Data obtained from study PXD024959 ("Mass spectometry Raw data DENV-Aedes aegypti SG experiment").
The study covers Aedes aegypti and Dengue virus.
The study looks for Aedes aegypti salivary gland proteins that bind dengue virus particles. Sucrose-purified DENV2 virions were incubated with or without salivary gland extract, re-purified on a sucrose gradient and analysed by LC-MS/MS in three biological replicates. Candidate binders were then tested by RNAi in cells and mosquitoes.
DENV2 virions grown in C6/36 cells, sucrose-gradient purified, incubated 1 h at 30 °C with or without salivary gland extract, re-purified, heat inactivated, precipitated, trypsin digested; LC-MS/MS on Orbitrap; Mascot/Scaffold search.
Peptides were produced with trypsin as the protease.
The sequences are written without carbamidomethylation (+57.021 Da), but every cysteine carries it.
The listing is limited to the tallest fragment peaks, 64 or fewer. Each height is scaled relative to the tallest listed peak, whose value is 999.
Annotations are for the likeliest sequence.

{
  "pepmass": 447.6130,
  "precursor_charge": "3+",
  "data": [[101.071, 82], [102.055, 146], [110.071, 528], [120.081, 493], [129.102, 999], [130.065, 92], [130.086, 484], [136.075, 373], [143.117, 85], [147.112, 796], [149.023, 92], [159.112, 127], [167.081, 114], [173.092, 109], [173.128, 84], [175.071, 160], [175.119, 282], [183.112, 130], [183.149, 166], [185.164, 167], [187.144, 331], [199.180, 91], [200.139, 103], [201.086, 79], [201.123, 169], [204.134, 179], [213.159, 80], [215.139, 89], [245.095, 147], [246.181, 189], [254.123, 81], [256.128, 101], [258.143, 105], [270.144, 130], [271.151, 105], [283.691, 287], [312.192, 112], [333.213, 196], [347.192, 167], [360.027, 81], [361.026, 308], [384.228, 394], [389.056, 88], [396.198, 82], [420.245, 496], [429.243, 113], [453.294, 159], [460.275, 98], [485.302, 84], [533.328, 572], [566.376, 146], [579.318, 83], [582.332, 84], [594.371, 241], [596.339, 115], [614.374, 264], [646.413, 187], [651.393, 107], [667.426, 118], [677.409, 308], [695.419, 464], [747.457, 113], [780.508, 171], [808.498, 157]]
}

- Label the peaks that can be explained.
  129.102 [y1-H2O], 147.112 [y1], 533.328 [y5], 420.245 [y4], 130.086 [y1-NH3], 695.419 [b6], 677.409 [b6-H2O], 614.374 [y11²⁺], 594.371 [b5], 333.213 [y3], 246.181 [y2], 646.413 [y6], 780.508 [a7], 808.498 [b7], 566.376 [a5], 667.426 [a6], 747.457 [y7], 312.192 [internal-PIT], 200.139 [a2]

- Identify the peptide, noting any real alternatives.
  #1 INRPITILSSVK: almost certain

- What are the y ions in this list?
  y1, y2, y3, y4, y5, y6, y7 and y11.

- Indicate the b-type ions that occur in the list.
  b5, b6 and b7.

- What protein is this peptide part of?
  AAEL003776-PA (AaeL_AAEL003776, Q17EJ3, Aedes aegypti), residues 252 to 263; number of other genes with the same peptide: 1.

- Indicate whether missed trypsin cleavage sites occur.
  It has none.